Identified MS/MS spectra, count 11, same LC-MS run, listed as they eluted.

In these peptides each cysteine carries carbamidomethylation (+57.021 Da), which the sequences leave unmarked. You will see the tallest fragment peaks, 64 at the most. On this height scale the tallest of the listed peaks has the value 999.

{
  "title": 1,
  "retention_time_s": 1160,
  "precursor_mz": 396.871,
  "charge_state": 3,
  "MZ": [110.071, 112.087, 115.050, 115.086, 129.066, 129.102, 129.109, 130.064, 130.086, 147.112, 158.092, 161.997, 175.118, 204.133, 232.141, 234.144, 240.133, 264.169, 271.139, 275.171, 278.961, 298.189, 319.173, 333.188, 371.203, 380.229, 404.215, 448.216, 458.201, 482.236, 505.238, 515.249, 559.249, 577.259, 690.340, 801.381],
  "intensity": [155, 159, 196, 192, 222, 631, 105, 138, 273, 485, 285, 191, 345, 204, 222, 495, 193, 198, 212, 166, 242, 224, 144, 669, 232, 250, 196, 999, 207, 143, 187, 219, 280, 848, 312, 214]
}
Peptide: KGFDGTPGGPGAK, 90%
Peak assignments: 147.112 -> y1 +K, 275.171 -> y3 +GA, 333.188 -> b3 +KGF, 448.216 -> b4 +D, 505.238 -> b5 +G, 129.102 -> y1-H2O, 130.086 -> y1-NH3, 158.092 -> b3-H2O++

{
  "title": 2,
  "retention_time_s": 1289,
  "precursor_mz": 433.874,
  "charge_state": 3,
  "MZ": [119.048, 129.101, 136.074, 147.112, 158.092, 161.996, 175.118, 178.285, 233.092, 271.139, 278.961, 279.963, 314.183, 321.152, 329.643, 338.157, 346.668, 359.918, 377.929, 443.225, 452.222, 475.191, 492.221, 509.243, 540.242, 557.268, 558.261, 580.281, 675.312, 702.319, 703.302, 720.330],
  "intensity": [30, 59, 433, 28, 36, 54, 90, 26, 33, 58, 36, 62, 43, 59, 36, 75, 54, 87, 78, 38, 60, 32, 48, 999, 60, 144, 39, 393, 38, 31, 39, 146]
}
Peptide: AK[GG]ENYAGNYR, 99%
Peak assignments: 175.118 -> y1 +R, 452.222 -> y3 +NY, 509.243 -> y4 +G, 580.281 -> y5 +A, 314.183 -> b2 +AK[GG], 443.225 -> b3 +E, 557.268 -> b4 +N, 720.330 -> b5 +Y, 158.092 -> y1-NH3, 321.152 -> y2-NH3, 492.221 -> y4-NH3, 540.242 -> b4-NH3, 702.319 -> b5-H2O, 703.302 -> b5-NH3, 136.074 -> imm. Y

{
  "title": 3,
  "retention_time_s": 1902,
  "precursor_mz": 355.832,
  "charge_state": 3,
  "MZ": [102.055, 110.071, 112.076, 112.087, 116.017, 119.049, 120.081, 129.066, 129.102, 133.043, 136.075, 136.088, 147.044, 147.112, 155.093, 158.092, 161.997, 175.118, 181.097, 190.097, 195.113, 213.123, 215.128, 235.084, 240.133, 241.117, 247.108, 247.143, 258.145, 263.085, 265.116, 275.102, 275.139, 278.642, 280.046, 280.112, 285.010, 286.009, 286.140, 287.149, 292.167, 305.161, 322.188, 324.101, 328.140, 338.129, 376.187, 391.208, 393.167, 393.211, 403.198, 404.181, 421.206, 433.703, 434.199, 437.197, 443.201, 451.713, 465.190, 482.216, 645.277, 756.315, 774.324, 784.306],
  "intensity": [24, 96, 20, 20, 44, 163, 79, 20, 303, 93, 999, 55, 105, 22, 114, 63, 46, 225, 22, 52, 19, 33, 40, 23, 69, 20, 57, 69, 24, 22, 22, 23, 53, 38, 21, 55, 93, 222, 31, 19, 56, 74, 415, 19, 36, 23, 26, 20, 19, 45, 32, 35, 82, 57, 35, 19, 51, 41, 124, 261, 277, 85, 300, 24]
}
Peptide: YKEYCFR, 99%
Peak assignments: 175.118 -> y1 +R, 322.188 -> y2 +F, 482.216 -> y3 +C, 645.277 -> y4 +Y, 774.324 -> y5 +E, 451.713 -> y6++ +K, 292.167 -> b2 +YK, 421.206 -> b3 +E, 158.092 -> y1-NH3, 305.161 -> y2-NH3, 465.190 -> y3-NH3, 756.315 -> y5-H2O, 443.201 -> y6-NH3++, 275.139 -> b2-NH3, 403.198 -> b3-H2O, 404.181 -> b3-NH3, 393.211 -> a3, 240.133 -> internal-KE-H2O, 258.145 -> internal-KE, 324.101 -> internal-YC, 102.055 -> imm. E, 112.087 -> imm. R-NH3, 120.081 -> imm. F, 133.043 -> imm. C(cam), 136.075 -> imm. Y

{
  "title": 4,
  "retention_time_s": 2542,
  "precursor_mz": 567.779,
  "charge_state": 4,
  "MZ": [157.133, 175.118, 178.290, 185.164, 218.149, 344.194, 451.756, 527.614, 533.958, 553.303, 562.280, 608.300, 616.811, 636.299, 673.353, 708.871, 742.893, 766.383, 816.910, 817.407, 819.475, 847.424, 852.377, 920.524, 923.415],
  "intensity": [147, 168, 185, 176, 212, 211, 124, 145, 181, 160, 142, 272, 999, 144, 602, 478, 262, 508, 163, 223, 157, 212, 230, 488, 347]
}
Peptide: TK[GG]YETDAIQRTEELEEAK, 90%
Peak assignments: 218.149 -> y2 +AK, 616.811 -> y10++, 673.353 -> y11++ +I, 708.871 -> y12++ +A, 766.383 -> y13++ +D, 816.910 -> y14++ +T, 344.194 -> b2 +TK[GG], 636.299 -> b4 +YE, 852.377 -> b6 +TD, 923.415 -> b7 +A, 608.300 -> y10-NH3++, 817.407 -> y14++ isotope

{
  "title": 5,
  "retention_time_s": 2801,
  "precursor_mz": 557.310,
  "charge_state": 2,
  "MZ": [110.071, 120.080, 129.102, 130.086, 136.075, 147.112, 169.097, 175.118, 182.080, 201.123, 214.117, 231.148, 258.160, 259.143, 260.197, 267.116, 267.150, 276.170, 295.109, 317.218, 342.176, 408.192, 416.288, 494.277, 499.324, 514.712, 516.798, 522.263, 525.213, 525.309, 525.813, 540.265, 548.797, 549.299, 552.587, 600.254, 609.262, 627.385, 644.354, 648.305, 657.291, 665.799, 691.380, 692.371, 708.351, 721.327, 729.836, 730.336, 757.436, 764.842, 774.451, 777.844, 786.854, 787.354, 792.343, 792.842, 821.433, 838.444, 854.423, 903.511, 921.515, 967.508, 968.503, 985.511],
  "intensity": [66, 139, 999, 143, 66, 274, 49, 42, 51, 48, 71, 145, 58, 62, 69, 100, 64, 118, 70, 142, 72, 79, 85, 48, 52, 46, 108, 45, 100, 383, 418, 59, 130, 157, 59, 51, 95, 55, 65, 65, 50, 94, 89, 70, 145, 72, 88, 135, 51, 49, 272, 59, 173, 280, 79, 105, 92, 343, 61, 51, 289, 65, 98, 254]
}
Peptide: KFFQM[Oxidation]VGLK, 99%
Peak assignments: 147.112 -> y1 +K, 260.197 -> y2 +L, 317.218 -> y3 +G, 416.288 -> y4 +V, 691.380 -> y6 +QM[Oxidation], 838.444 -> y7 +F, 985.511 -> y8 +F, 276.170 -> b2 +KF, 854.423 -> b7, 967.508 -> b8 +L, 129.102 -> y1-H2O, 130.086 -> y1-NH3, 499.324 -> y5-CH4SO, 627.385 -> y6-CH4SO, 774.451 -> y7-CH4SO, 921.515 -> y8-CH4SO, 258.160 -> b2-H2O, 259.143 -> b2-NH3, 267.150 -> b4-H2O++, 903.511 -> b8-CH4SO, 525.309 -> parent-CH4SO++, 548.797 -> parent-NH3++, 120.080 -> imm. F, 525.813 -> parent-CH4SO++ isotope, 549.299 -> parent-NH3++ isotope

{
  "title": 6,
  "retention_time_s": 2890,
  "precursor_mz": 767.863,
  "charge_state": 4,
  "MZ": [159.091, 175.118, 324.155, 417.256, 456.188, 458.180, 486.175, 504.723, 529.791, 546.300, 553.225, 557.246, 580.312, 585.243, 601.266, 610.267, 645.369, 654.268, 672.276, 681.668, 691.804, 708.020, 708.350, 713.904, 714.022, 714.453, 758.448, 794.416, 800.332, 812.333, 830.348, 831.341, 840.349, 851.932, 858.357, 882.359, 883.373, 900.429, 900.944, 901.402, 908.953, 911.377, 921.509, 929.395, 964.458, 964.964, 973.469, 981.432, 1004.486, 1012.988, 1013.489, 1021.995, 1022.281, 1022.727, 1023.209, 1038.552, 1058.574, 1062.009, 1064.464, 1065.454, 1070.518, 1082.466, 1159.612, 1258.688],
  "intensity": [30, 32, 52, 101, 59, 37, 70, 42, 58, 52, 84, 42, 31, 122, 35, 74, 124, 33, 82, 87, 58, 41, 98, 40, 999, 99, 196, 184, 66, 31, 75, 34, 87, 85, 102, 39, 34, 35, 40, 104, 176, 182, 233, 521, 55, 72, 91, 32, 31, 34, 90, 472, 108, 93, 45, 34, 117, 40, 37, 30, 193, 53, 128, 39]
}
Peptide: TSCHVSWAPPENDGGSQVTHYIVEK[GG]R, 99%
Peak assignments: 175.118 -> y1 +R, 417.256 -> y2 +K[GG], 546.300 -> y3 +E, 645.369 -> y4 +V, 758.448 -> y5 +I, 921.509 -> y6 +Y, 1058.574 -> y7 +H, 529.791 -> y7++, 1159.612 -> y8 +T, 580.312 -> y8++, 1258.688 -> y9 +V, 794.416 -> y13++, 851.932 -> y14++ +D, 908.953 -> y15++ +N, 973.469 -> y16++ +E, 1021.995 -> y17++ +P, 681.668 -> y17+++, 1070.518 -> y18++ +P, 714.022 -> y18+++, 486.175 -> b4, 585.243 -> b5 +V, 672.276 -> b6 +S, 858.357 -> b7 +W, 929.395 -> b8 +A, 900.429 -> y15-NH3++, 964.458 -> y16-H2O++, 964.964 -> y16-NH3++, 1012.988 -> y17-H2O++, 1013.489 -> y17-NH3++, 1062.009 -> y18-NH3++, 654.268 -> b6-H2O, 840.349 -> b7-H2O, 911.377 -> b8-H2O, 456.188 -> b8-H2O++, 504.723 -> b9-H2O++, 1065.454 -> b20-H2O++, 458.180 -> a4, 557.246 -> a5, 901.402 -> a8, 324.155 -> internal-PPE, 553.225 -> internal-PPEND, 159.091 -> imm. W

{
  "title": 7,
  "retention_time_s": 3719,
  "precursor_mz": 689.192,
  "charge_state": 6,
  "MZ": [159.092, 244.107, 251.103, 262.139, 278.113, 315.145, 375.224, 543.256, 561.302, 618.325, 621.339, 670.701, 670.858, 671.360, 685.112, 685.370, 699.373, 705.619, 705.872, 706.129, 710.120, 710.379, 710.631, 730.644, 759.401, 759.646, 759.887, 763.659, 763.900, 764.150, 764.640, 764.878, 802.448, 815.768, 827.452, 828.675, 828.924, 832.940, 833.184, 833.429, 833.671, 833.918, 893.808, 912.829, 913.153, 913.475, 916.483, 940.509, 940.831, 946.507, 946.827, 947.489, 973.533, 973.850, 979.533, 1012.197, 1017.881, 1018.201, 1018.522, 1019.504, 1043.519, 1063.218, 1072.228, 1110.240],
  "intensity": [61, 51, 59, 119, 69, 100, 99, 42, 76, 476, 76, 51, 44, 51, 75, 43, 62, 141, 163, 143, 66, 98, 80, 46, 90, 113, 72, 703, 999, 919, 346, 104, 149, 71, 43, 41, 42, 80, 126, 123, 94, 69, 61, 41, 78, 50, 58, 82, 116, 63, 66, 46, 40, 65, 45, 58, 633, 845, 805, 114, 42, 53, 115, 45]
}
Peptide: SNNFQKPKPAKGKVEAHFSLVHYAGTVDYNIAGWLDK, 90%
Peak assignments: 262.139 -> y2 +DK, 375.224 -> y3 +L, 561.302 -> y4 +W, 618.325 -> y5 +G, 802.448 -> y7 +IA, 916.483 -> y8 +N, 827.452 -> b15++, 621.339 -> b17+++ +AH, 699.373 -> b19+++ +FS, 815.768 -> b22+++ +LVH, 893.808 -> b24+++ +YA, 912.829 -> b25+++ +G, 946.507 -> b26+++ +T, 979.533 -> b27+++ +V, 1017.881 -> b28+++ +D, 1072.228 -> b29+++ +Y, 1110.240 -> b30+++ +N, 671.360 -> y6-H2O, 315.145 -> internal-AGW, 159.092 -> imm. W

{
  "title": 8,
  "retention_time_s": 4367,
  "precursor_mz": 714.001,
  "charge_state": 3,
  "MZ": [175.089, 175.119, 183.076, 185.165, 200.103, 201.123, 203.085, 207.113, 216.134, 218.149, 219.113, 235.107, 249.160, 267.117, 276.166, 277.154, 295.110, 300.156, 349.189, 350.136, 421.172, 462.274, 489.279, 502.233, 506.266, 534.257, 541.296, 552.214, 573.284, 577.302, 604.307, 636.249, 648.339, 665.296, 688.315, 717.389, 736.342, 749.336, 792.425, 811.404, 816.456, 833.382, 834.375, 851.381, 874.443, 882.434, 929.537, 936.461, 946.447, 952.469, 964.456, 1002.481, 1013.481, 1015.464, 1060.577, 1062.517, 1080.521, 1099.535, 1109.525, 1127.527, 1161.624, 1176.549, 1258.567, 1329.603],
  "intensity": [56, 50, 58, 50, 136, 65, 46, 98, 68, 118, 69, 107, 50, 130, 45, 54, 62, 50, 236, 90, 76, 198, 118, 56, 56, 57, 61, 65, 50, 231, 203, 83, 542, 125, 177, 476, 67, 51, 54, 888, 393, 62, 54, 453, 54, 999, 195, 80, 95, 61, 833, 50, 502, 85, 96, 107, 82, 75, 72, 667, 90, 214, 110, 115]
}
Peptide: SKLDEDYLYMAYADIMAK, 99%
Peak assignments: 218.149 -> y2 +AK, 349.189 -> y3 +M, 462.274 -> y4 +I, 577.302 -> y5 +D, 648.339 -> y6 +A, 811.404 -> y7 +Y, 882.434 -> y8 +A, 1013.481 -> y9 +M, 1176.549 -> y10 +Y, 216.134 -> b2 +SK, 573.284 -> b5 +LDE, 688.315 -> b6 +D, 851.381 -> b7 +Y, 964.456 -> b8 +L, 1127.527 -> b9 +Y, 1258.567 -> b10 +M, 1329.603 -> b11 +A, 665.296 -> b11++, 201.123 -> y2-NH3, 946.447 -> b8-H2O, 1109.525 -> b9-H2O, 1099.535 -> a9, 175.089 -> internal-MA-CO, 203.085 -> internal-MA, 207.113 -> internal-AY-CO, 235.107 -> internal-AY, 249.160 -> internal-YL-CO, 267.117 -> internal-YM-CO, 277.154 -> internal-YL, 295.110 -> internal-YM, 300.156 -> internal-ADI, 350.136 -> internal-YAD, 421.172 -> internal-AYAD
Likely interfering peptide: AQIEVTSSYTMLVIDNVTR, 3+, precursor 714.04. Ions: 175.119 -> y1, 200.103 -> b2, 276.166 -> y2, 489.279 -> y4, 541.296 -> b5, 604.307 -> y5, 717.389 -> y6, 816.456 -> y7, 929.537 -> y8, 1060.577 -> y9, 1080.521 -> b10, 1161.624 -> y10

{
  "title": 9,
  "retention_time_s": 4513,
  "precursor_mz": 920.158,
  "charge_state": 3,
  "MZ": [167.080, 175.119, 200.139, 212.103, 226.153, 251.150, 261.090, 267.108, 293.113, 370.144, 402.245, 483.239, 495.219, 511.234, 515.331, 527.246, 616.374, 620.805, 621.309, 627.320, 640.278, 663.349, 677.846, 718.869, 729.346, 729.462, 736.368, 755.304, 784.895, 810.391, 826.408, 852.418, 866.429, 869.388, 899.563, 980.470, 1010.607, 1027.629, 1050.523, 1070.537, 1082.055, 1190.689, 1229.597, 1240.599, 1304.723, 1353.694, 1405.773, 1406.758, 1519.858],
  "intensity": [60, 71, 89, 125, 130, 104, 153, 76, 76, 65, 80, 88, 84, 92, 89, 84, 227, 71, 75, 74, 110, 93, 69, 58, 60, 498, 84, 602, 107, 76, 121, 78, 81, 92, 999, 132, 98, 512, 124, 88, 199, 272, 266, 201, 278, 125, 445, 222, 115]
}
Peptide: MEIHEDPKFLITNYQGILTLNIR, 99%
Peak assignments: 175.119 -> y1 +R, 402.245 -> y3 +NI, 515.331 -> y4 +L, 616.374 -> y5 +T, 729.462 -> y6 +L, 899.563 -> y8 +GI, 1027.629 -> y9 +Q, 1190.689 -> y10 +Y, 1304.723 -> y11 +N, 1405.773 -> y12 +T, 261.090 -> b2 +ME, 511.234 -> b4 +IH, 640.278 -> b5 +E, 755.304 -> b6 +D, 1240.599 -> b10, 620.805 -> b10++, 1353.694 -> b11 +I, 784.895 -> b13++ +TN, 866.429 -> b14++ +Y, 1010.607 -> y9-NH3, 718.869 -> b12-H2O++, 483.239 -> a4, 226.153 -> internal-PK, 251.150 -> internal-IH, 267.108 -> internal-HE, 495.219 -> internal-IHED, 621.309 -> b10++ isotope

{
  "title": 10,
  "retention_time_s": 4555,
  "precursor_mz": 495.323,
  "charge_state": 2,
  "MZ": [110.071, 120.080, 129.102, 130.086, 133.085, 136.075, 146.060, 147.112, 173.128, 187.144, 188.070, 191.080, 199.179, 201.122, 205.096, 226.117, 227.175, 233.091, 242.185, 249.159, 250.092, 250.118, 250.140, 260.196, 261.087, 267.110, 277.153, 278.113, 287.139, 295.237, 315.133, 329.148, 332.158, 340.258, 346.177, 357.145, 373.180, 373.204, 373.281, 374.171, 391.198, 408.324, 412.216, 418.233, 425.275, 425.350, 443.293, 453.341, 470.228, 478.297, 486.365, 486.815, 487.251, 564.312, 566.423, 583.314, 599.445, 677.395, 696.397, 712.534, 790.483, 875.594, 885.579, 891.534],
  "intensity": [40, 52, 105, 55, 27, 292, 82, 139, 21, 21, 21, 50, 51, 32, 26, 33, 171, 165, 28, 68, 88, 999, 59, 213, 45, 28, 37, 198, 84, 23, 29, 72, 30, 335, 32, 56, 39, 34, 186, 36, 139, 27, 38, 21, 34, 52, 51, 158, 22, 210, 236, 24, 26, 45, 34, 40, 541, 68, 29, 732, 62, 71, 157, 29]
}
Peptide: NYLLLLLK, 99%
Peak assignments: 147.112 -> y1 +K, 260.196 -> y2 +L, 373.281 -> y3 +L, 486.365 -> y4 +L, 599.445 -> y5 +L, 712.534 -> y6 +L, 875.594 -> y7 +Y, 278.113 -> b2 +NY, 391.198 -> b3 +L, 129.102 -> y1-H2O, 130.086 -> y1-NH3, 242.185 -> y2-H2O, 261.087 -> b2-NH3, 373.180 -> b3-H2O, 374.171 -> b3-NH3, 487.251 -> b4-NH3, 250.118 -> a2, 486.815 -> parent-NH3++, 199.179 -> internal-LL-CO, 227.175 -> internal-LL, 249.159 -> internal-YL-CO, 277.153 -> internal-YL, 340.258 -> internal-LLL, 453.341 -> internal-LLLL, 136.075 -> imm. Y

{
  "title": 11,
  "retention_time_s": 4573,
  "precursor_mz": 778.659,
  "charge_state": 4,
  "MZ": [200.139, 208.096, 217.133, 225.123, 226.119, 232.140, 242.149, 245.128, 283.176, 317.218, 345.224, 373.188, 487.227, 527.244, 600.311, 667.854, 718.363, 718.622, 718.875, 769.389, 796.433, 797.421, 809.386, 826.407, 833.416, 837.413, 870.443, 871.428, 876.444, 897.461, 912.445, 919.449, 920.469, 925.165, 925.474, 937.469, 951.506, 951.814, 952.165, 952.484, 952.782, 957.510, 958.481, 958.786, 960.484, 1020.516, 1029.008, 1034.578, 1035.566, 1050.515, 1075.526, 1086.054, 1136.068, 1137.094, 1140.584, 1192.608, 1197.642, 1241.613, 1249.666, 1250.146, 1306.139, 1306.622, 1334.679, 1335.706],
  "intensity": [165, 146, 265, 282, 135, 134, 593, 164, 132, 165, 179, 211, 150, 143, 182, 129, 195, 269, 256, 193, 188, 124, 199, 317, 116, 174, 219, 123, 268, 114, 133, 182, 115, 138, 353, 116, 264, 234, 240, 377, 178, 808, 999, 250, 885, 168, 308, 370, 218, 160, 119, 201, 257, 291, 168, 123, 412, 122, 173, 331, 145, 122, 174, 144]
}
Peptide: IQPFQNLTLHPACSGLHYSLQLFEGLK, 90%
Peak assignments: 317.218 -> y3 +GLK, 1034.578 -> y9, 1197.642 -> y10 +Y, 667.854 -> y11++ +H, 796.433 -> y14++ +SGL, 876.444 -> y15++ +C, 960.484 -> y17++ +PA, 1029.008 -> y18++ +H, 1136.068 -> y20++ +TL, 1192.608 -> y21++ +L, 1249.666 -> y22++ +N, 957.510 -> y25+++ +PFQ, 242.149 -> b2 +IQ, 1020.516 -> y18-NH3++, 225.123 -> b2-NH3, 925.474 -> b8-NH3, 373.188 -> internal-QPF, 487.227 -> internal-PFQN, 600.311 -> internal-PFQNL

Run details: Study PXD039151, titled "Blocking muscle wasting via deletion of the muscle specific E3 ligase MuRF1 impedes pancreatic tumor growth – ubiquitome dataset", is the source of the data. Organism: Mus musculus. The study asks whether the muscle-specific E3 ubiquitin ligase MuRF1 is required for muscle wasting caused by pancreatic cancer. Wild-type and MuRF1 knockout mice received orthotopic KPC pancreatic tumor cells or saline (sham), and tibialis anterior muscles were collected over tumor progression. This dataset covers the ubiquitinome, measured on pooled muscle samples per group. Tibialis anterior muscles pooled per group (3-6 mice), proteins extracted and trypsin digested, diGly (K-ε-GG) peptides enriched with the PTMScan Ubiquitin Remnant Motif kit, LC-MS/MS on Orbitrap Fusion Lumos. Sample conditions: material: tibialis anterior muscle (pooled); extract: diGly (K-ε-GG) ubiquitin remnant peptide enrichment. The digest was prepared with trypsin. Measured on Orbitrap Fusion Lumos (HCD).